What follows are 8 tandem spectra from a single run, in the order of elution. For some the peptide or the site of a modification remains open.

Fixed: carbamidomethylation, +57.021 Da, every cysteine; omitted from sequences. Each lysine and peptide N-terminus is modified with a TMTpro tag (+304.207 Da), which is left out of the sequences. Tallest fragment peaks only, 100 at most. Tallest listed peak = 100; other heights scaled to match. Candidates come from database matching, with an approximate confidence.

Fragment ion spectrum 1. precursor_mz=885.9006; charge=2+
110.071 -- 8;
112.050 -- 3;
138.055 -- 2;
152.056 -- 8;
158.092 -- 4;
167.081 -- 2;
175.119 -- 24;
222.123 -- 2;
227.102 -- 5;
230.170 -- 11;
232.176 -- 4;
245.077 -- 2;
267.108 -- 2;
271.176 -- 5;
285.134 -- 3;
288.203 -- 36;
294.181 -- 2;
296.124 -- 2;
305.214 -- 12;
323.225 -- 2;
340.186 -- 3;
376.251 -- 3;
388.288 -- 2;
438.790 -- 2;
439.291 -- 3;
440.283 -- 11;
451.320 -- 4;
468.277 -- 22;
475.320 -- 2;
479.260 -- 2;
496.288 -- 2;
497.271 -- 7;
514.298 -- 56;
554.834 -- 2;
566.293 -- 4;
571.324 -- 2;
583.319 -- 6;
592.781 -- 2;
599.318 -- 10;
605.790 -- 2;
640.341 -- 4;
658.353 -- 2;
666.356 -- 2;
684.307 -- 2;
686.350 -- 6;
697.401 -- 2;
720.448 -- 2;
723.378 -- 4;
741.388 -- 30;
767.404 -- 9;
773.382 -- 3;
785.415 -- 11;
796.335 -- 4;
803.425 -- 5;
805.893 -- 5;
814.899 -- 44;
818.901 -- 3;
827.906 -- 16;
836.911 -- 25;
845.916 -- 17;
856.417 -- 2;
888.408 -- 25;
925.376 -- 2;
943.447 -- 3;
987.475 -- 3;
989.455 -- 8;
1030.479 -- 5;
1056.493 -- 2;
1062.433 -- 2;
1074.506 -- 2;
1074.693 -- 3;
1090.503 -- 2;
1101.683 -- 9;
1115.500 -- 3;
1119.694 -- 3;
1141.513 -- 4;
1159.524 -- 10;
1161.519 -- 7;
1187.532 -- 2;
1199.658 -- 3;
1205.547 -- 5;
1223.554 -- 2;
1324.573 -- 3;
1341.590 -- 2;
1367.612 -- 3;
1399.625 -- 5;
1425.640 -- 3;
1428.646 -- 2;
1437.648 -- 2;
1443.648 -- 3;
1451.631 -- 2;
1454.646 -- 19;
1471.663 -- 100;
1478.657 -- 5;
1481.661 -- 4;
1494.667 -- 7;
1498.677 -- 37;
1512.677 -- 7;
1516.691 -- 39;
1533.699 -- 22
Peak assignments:
m/z 175.12: y1
m/z 288.20: y2
m/z 514.30: y4
m/z 468.28: b1
m/z 599.32: b2
m/z 686.35: b3
m/z 773.38: b4
m/z 888.41: b5
m/z 989.46: b6
m/z 1090.50: b7
m/z 158.09: y1-NH3
m/z 271.18: y2-NH3
m/z 496.29: y4-H2O
m/z 497.27: y4-NH3
m/z 583.32: y5-H3PO4
m/z 785.42: y7-H3PO4
m/z 987.48: y9-H3PO4
m/z 1074.51: y10-H3PO4
m/z 1205.55: y11-H3PO4
m/z 1159.52: b8-H3PO4
m/z 440.28: a1
m/z 571.32: a2
m/z 658.35: a3
m/z 836.91: parent-H3PO4++
m/z 340.19: int PEL
m/z 305.21: tag ion
Possible peptides:
* YMSSDTTS(+79.97)PELR	secure
Chemical formula: C65[13C]7H117N16[15N]2O29PS
Precursor mass error: -0.1 ppm
Order taken from the database: P9-E10

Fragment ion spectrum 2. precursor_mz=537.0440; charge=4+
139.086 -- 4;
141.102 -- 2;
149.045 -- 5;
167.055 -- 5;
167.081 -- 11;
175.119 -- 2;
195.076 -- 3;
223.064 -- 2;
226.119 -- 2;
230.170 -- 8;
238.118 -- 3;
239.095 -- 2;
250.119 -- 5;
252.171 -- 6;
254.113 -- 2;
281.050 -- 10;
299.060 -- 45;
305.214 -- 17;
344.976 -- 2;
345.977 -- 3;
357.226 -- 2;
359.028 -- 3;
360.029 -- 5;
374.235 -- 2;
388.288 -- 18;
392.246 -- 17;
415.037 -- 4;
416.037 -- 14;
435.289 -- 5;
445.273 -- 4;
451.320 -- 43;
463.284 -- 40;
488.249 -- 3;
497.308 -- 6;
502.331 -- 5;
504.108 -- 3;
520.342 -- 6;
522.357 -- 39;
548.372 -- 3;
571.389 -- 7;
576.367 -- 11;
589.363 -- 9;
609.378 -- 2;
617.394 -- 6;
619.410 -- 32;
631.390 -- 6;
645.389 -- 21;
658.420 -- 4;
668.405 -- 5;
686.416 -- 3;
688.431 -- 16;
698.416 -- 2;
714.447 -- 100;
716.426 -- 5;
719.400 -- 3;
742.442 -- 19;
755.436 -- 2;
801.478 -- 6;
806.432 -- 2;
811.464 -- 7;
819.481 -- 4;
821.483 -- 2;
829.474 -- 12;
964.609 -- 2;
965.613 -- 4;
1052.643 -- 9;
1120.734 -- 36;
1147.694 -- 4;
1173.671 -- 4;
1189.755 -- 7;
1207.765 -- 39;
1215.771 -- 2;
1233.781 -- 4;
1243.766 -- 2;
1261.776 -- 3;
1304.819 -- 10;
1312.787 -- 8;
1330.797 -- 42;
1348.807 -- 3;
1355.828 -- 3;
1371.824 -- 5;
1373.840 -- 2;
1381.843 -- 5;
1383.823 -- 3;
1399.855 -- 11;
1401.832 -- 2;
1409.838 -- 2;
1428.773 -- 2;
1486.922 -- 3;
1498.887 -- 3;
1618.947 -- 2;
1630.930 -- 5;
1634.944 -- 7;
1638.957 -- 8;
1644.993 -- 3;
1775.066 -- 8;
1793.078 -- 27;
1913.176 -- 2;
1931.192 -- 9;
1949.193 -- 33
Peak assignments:
m/z 451.32: y1
m/z 522.36: y2
m/z 619.41: y3
m/z 392.25: b1
m/z 463.28: b2
m/z 576.37: b3
m/z 688.43: y4-H3PO4
m/z 1120.73: y5-H3PO4
m/z 1207.77: y6-H3PO4
m/z 1304.82: y7-H3PO4
m/z 445.27: b2-H2O
m/z 645.39: b4-H3PO4
m/z 742.44: b5-H3PO4
m/z 829.47: b6-H3PO4
m/z 1261.78: b7-H3PO4
m/z 631.39: b7-H3PO4++
m/z 1428.77: b8-H3PO4
m/z 435.29: a2
m/z 548.37: a3
m/z 617.39: int PSK
m/z 305.21: tag ion
Possible peptides:
* SALS(+79.97)PSKS(+79.97)PAK	secure
Chemical formula: C70[13C]21H158N16[15N]6O31P2
Precursor mass error: +0.2 ppm
Order taken from the database: S4-S8

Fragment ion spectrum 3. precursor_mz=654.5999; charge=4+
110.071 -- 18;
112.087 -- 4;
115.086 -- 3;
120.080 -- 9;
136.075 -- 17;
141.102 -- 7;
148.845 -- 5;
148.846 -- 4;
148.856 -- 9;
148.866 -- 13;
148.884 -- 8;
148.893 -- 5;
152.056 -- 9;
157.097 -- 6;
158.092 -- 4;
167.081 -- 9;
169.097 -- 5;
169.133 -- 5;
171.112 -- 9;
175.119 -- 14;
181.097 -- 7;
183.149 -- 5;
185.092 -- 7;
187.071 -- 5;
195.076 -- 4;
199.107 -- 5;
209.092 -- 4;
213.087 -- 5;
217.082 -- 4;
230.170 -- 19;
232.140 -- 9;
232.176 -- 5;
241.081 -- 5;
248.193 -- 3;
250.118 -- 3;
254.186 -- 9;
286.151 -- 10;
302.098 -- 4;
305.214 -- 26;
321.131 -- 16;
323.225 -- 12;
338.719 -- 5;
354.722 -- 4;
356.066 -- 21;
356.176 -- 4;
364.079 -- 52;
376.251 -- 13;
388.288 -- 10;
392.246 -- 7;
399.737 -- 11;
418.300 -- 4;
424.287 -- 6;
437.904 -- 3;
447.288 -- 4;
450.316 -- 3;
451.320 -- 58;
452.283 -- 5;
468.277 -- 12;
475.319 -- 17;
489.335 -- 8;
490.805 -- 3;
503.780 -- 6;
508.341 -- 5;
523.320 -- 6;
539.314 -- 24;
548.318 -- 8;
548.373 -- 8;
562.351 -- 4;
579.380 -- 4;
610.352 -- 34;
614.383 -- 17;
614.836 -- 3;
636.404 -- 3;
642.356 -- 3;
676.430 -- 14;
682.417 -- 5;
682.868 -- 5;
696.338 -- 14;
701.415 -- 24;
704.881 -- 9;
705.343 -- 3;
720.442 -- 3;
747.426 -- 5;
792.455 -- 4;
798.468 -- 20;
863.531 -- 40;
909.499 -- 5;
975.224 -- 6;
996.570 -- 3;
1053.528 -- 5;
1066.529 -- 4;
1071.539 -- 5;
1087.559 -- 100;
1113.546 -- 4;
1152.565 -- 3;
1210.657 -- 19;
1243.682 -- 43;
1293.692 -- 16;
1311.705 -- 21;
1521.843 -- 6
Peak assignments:
m/z 451.32: y1
m/z 614.38: y2
m/z 701.42: y3
m/z 798.47: y4
m/z 399.74: y4++
m/z 996.57: y6
m/z 392.25: b1
m/z 705.34: b7++
m/z 447.29: b3-H3PO4++
m/z 490.81: b4-H3PO4++
m/z 548.32: b5-H3PO4++
m/z 1210.66: b6-H3PO4
m/z 1311.71: b7-H3PO4
m/z 696.34: b7-H2O++
m/z 704.88: b8-H3PO4++
m/z 1521.84: b9-H3PO4
m/z 136.08: imm. Y
m/z 305.21: tag ion
Possible peptides:
* SKS(+79.97)SDDTPLPTPSYK	probable
* SKSS(+79.97)DDTPLPTPSYK	outside chance
Chemical formula: C94[13C]21H187N20[15N]6O39P
Precursor mass error: -0.3 ppm
Order taken from the database: K2-T7, P8-L9, P10-T11

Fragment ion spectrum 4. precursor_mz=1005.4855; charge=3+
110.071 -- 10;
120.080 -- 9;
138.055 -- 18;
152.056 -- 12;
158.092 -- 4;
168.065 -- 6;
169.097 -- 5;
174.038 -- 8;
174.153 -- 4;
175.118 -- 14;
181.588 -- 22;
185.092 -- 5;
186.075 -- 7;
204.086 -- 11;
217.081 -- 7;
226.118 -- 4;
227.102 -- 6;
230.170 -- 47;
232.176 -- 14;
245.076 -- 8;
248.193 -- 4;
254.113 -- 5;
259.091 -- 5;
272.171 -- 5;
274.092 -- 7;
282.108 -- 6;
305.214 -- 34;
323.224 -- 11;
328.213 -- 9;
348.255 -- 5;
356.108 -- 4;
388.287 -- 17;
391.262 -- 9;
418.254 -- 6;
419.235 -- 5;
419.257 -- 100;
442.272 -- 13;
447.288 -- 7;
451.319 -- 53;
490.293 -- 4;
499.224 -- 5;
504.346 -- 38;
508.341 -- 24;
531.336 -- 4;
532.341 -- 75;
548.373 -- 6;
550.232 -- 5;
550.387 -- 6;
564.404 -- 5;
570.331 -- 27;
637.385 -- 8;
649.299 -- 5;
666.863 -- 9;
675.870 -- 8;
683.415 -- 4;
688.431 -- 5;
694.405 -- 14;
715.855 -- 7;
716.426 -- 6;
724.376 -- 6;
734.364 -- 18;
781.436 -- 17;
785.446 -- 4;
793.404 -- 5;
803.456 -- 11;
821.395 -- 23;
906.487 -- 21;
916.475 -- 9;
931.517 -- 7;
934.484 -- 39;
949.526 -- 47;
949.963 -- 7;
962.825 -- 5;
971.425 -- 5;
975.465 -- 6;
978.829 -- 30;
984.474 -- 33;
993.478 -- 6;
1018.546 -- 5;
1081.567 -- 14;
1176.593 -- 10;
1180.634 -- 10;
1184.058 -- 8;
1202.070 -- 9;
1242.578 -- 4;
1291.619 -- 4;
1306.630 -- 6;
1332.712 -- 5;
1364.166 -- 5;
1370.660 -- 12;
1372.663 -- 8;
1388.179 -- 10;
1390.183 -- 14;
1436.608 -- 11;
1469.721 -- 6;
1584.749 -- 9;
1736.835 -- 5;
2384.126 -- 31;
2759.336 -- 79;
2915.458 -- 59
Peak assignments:
m/z 451.32: y1
m/z 508.34: y2
m/z 637.39: y3
m/z 694.41: y4
m/z 781.44: y5
m/z 949.53: y7
m/z 715.86: y11++
m/z 419.26: b1
m/z 532.34: b2
m/z 716.43: b4
m/z 803.46: b5
m/z 1081.57: b7
m/z 1180.63: b8
m/z 1469.72: b11
m/z 1584.75: b12
m/z 949.96: b15++
m/z 931.52: y7-H2O
m/z 1018.55: y8-H3PO4
m/z 1332.71: y11-H3PO4
m/z 666.86: y11-H3PO4++
m/z 724.38: y12-H3PO4++
m/z 1736.84: y15-H3PO4
m/z 785.45: b5-H2O
m/z 984.47: b16-H3PO4++
m/z 391.26: a1
m/z 504.35: a2
m/z 688.43: a4
m/z 169.10: int PA
m/z 185.09: int PS
m/z 550.23: int PSSMF
m/z 649.30: int PSSMFV
m/z 120.08: imm. F
m/z 305.21: tag ion
Possible peptides:
* NLPSSMFVSSDDASRS(+79.97)PASGEGK	secure
Chemical formula: C111[13C]14H203N30[15N]4O47PS
Precursor mass error: -0.1 ppm
Order taken from the database: P3-S4, M6-F7, S9-D11, A13-R15, P17-A18

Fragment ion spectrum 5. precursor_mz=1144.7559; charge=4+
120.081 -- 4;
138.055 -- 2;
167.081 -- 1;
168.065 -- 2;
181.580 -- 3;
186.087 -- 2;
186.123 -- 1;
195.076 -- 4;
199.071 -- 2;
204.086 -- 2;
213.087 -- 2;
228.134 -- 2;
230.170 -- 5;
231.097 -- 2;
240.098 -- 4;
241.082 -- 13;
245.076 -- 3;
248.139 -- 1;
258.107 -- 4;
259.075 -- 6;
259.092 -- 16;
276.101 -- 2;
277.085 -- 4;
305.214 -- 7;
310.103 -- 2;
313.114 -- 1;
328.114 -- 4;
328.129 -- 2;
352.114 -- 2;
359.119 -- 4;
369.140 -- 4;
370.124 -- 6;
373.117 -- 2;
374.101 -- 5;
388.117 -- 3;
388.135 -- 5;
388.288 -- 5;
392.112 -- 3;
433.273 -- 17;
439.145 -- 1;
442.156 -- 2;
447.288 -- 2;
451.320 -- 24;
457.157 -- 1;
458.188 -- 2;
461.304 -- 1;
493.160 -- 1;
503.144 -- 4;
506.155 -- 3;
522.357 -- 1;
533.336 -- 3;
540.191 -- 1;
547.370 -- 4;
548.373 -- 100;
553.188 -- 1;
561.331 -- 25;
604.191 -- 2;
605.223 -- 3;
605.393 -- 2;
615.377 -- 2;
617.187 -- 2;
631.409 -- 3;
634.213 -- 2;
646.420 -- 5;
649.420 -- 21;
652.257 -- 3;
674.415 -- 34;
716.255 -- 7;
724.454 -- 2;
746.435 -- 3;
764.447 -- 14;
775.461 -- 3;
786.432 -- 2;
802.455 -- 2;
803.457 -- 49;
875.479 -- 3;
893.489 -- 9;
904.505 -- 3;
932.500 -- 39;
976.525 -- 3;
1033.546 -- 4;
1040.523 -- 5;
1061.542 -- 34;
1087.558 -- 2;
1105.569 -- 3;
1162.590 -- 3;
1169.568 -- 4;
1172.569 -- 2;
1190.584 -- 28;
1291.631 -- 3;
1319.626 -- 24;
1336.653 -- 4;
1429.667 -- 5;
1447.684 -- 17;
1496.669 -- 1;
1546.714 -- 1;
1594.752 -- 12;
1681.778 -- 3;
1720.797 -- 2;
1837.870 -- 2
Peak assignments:
m/z 451.32: y1
m/z 548.37: y2
m/z 649.42: y3
m/z 764.45: y4
m/z 893.49: y5
m/z 1040.52: y6
m/z 1169.57: y7
m/z 433.27: b1
m/z 561.33: b2
m/z 674.42: b3
m/z 803.46: b4
m/z 932.50: b5
m/z 1061.54: b6
m/z 1190.58: b7
m/z 1319.63: b8
m/z 1447.68: b9
m/z 1594.75: b10
m/z 1681.78: b11
m/z 1837.87: b13
m/z 631.41: y3-H2O
m/z 746.44: y4-H2O
m/z 875.48: y5-H2O
m/z 976.53: y6-CH4SO
m/z 1105.57: y7-CH4SO
m/z 1496.67: y10-H3PO4
m/z 786.43: b4-NH3
m/z 1172.57: b7-H2O
m/z 1429.67: b9-H2O
m/z 1720.80: b12-H2O
m/z 533.34: a2
m/z 646.42: a3
m/z 775.46: a4
m/z 904.51: a5
m/z 1033.55: a6
m/z 1162.59: a7
m/z 1291.63: a8
m/z 186.09: int NA
m/z 228.13: int VQ
m/z 231.10: int EE-CO
m/z 240.10: int EQ-H2O
m/z 241.08: int EE-H2O
m/z 245.08: int DE
m/z 258.11: int EQ
m/z 259.08: int EM(+15.99)-H2O
m/z 259.09: int EE
m/z 276.10: int QM(+15.99)
m/z 277.09: int EM(+15.99)
m/z 359.12: int DEN
m/z 370.12: int EEE-H2O
m/z 374.10: int M(+15.99)DE-H2O
m/z 388.14: int EEE
m/z 392.11: int M(+15.99)DE
m/z 458.19: int DENV
m/z 493.16: int M(+15.99)EDT
m/z 506.16: int M(+15.99)DEN
m/z 120.08: imm. F
m/z 305.21: tag ion
Possible peptides:
* QQLEEEEEQFSGVQM(+15.99)DENVLNANS(+79.97)EEEM(+15.99)EDTPK	secure
Chemical formula: C173[13C]14H294N43[15N]4O79PS2
Precursor mass error: -0.4 ppm
Order taken from the database: G12-V13, Q14-E26

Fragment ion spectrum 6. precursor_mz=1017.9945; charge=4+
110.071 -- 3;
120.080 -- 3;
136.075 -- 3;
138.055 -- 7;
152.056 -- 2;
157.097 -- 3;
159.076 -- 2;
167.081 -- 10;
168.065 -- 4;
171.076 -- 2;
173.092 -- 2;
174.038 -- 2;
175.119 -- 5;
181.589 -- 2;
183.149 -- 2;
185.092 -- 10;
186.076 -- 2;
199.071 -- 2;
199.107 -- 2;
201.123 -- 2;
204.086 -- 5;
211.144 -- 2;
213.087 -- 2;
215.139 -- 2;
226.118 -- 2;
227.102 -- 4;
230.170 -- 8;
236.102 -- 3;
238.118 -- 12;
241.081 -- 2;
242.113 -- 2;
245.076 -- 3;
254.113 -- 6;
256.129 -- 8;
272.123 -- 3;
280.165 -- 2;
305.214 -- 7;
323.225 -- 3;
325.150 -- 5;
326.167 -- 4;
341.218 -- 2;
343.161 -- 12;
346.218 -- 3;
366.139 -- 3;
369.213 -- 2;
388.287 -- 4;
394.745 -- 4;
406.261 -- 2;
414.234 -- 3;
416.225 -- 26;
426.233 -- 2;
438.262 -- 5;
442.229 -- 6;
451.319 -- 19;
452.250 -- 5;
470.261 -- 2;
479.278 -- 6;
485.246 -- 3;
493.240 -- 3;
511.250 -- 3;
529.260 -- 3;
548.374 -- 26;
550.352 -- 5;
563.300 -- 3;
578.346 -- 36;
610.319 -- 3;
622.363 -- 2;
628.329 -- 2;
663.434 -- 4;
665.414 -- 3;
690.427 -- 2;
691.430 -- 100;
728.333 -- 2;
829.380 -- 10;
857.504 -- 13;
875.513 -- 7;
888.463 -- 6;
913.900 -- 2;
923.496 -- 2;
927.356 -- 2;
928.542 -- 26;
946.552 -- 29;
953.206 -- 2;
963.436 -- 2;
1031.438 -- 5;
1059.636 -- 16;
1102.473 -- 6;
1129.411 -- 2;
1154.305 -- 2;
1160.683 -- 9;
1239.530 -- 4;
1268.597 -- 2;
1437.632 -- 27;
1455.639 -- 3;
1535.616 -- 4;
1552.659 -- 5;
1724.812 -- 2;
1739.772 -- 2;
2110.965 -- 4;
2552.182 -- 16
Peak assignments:
m/z 175.12: y1
m/z 416.23: y4
m/z 927.36: y9
m/z 1129.41: y11
m/z 1535.62: y15
m/z 479.28: b2
m/z 578.35: b3
m/z 691.43: b4
m/z 875.51: b6
m/z 946.55: b7
m/z 1059.64: b8
m/z 1160.68: b9
m/z 485.25: y5-H3PO4
m/z 728.33: y8-H3PO4
m/z 829.38: y9-H3PO4
m/z 1031.44: y11-H3PO4
m/z 1102.47: y12-H3PO4
m/z 1239.53: y13-H3PO4
m/z 1437.63: y15-H3PO4
m/z 1552.66: y16-H3PO4
m/z 2110.97: y22-H3PO4
m/z 2552.18: y27-H3PO4
m/z 857.50: b6-H2O
m/z 928.54: b7-H2O
m/z 550.35: a3
m/z 663.43: a4
m/z 157.10: int PS-CO
m/z 159.08: int SA
m/z 167.08: int PS-H2O
m/z 183.15: int LP-CO
m/z 185.09: int PS
m/z 199.11: int PT
m/z 211.14: int LP
m/z 213.09: int DP
m/z 215.14: int LT
m/z 238.12: int PSA-H2O
m/z 242.11: int PGS
m/z 254.11: int PSS-H2O
m/z 256.13: int PSA
m/z 272.12: int PSS
m/z 343.16: int SAPS
m/z 369.21: int LPSA
m/z 442.23: int PSSAV
m/z 470.26: int PSALT
m/z 529.26: int PSSAVS
m/z 110.07: imm. H
m/z 305.21: tag ion
Possible peptides:
* SSVLPSALTTSAPSSAVSVVSSVDPTHASDTGGES(+79.97)PGSR	secure
Chemical formula: C160[13C]7H276N45[15N]2O68P
Precursor mass error: -0.2 ppm
Order taken from the database: S1-S2, P5-S6, T10-D24, P25-A28, S29-D30, T31-S35, P36-S38

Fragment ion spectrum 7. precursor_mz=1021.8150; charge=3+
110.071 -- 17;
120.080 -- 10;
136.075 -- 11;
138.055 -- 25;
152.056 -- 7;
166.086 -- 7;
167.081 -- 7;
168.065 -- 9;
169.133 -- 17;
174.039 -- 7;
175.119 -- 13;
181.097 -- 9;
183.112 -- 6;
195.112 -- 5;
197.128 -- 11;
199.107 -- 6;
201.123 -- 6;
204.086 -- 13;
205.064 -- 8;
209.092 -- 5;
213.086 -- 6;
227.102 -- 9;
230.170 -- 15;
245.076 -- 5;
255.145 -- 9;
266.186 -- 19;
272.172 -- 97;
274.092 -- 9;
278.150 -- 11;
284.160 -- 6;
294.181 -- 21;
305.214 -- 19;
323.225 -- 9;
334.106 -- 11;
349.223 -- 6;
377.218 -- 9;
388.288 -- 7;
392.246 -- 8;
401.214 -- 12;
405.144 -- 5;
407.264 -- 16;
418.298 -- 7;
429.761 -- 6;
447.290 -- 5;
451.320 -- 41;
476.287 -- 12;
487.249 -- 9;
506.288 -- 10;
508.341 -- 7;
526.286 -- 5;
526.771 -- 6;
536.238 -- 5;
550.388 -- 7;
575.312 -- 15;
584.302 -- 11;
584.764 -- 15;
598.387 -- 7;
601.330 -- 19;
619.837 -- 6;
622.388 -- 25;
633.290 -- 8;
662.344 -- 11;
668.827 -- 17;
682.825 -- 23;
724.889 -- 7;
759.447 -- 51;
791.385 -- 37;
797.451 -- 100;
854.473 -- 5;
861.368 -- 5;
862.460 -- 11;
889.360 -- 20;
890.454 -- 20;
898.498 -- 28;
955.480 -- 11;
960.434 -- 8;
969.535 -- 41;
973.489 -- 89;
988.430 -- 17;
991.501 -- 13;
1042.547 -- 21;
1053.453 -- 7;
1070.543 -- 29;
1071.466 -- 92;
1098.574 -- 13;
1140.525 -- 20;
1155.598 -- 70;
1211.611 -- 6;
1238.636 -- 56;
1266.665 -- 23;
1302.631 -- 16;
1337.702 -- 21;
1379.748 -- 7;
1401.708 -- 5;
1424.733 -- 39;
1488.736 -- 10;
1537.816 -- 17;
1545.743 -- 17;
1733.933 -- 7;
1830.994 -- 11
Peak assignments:
m/z 175.12: y1
m/z 272.17: y2
m/z 401.21: y3
m/z 601.33: y5
m/z 797.45: y7
m/z 898.50: y8
m/z 969.54: y9
m/z 1098.57: y10
m/z 1155.60: y11
m/z 1302.63: y12
m/z 1401.71: y13
m/z 1488.74: y14
m/z 392.25: b1
m/z 506.29: b2
m/z 889.36: b5
m/z 988.43: b6
m/z 255.15: y2-NH3
m/z 584.30: y5-NH3
m/z 1238.64: y12-CH4SO
m/z 1337.70: y13-CH4SO
m/z 1424.73: y14-CH4SO
m/z 1537.82: y15-CH4SO
m/z 1733.93: y17-CH4SO
m/z 1830.99: y18-CH4SO
m/z 575.31: b3-H3PO4
m/z 662.34: b4-H3PO4
m/z 791.39: b5-H3PO4
m/z 890.45: b6-H3PO4
m/z 1071.47: b7-H3PO4
m/z 861.37: a5
m/z 960.43: a6
m/z 284.16: int PVS
m/z 294.18: int PPV
m/z 334.11: int M(+15.99)GE
m/z 405.14: int M(+15.99)GEA
m/z 407.26: int PPVL
m/z 526.29: int PVSIE
m/z 305.21: tag ion
Possible peptides:
* SNS(+79.97)SEVT(+79.97)PPVLSVM(+15.99)GEATPVSIEPR	favoured
* SNSS(+79.97)EVT(+79.97)PPVLSVM(+15.99)GEATPVSIEPR	outside chance

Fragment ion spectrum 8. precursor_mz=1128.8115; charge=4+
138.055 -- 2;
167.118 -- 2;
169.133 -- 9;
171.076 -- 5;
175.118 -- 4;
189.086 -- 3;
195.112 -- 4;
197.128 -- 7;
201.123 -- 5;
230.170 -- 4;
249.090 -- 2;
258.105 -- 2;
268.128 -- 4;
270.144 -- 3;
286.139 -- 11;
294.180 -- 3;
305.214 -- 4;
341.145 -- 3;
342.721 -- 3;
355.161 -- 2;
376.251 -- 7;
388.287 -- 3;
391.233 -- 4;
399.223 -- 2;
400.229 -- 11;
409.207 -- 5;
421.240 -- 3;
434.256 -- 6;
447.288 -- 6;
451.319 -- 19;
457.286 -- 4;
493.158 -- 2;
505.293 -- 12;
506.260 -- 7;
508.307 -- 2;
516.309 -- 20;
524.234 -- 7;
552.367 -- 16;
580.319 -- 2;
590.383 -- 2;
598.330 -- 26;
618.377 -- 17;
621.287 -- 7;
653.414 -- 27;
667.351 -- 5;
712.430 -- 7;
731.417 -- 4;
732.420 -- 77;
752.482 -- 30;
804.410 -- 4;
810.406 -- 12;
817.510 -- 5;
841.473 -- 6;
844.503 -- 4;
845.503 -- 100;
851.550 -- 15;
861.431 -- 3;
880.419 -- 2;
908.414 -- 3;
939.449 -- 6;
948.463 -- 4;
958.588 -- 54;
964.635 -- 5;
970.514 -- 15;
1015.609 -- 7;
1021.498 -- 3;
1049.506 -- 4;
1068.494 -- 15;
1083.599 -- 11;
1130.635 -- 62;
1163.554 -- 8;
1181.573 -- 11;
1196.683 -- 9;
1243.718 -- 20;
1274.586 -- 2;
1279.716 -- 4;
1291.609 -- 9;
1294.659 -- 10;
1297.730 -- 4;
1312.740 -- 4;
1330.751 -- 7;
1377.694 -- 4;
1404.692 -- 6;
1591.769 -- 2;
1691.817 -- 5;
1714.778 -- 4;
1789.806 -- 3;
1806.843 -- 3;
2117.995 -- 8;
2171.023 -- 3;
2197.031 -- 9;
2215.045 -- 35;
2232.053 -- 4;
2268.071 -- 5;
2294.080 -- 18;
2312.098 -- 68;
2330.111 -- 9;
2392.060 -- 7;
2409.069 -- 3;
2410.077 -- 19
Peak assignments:
m/z 175.12: y1
m/z 400.23: y3
m/z 598.33: y5
m/z 1789.81: y15
m/z 2410.08: y21
m/z 434.26: b1
m/z 505.29: b2
m/z 618.38: b3
m/z 732.42: b4
m/z 845.50: b5
m/z 958.59: b6
m/z 1015.61: b7
m/z 1130.64: b8
m/z 1243.72: b9
m/z 1330.75: b10
m/z 580.32: y5-H2O
m/z 667.35: y6-H3PO4
m/z 804.41: y7-H3PO4
m/z 861.43: y8-H3PO4
m/z 948.46: y9-H3PO4
m/z 1049.51: y10-H3PO4
m/z 1163.55: y11-H3PO4
m/z 1291.61: y12-H3PO4
m/z 1404.69: y13-H3PO4
m/z 1806.84: y16-H3PO4
m/z 2118.00: y19-H3PO4
m/z 2215.05: y20-H3PO4
m/z 2312.10: y21-H3PO4
m/z 2392.06: y21-H2O
m/z 1312.74: b10-H2O
m/z 590.38: a3
m/z 817.51: a5
m/z 167.12: int PP-CO
m/z 169.13: int PV-CO
m/z 171.08: int ST-H2O
m/z 189.09: int ST
m/z 195.11: int PP
m/z 197.13: int PV
m/z 201.12: int IS
m/z 286.14: int IGD
m/z 294.18: int PVP
m/z 391.23: int PVPP
m/z 399.22: int IIGD
m/z 409.21: int PPVD
m/z 506.26: int PPPVD
m/z 524.23: int PPVDD
m/z 621.29: int PPPVDD
m/z 305.21: tag ion
Possible peptides:
* EALNIIGDISTSTVSTPVPPPVDDTWLQNTSGHS(+79.97)PTPQR	secure
Chemical formula: C187[13C]7H309N50[15N]2O69P
Precursor mass error: -0.3 ppm
Order taken from the database: T11-V18, P19-D24, T25-S34, P35-T36, P37-Q38

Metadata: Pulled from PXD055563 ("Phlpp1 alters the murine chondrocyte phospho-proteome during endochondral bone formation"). The sample originates from Mus musculus. Protease for the digest: trypsin. Run on Orbitrap Fusion Lumos.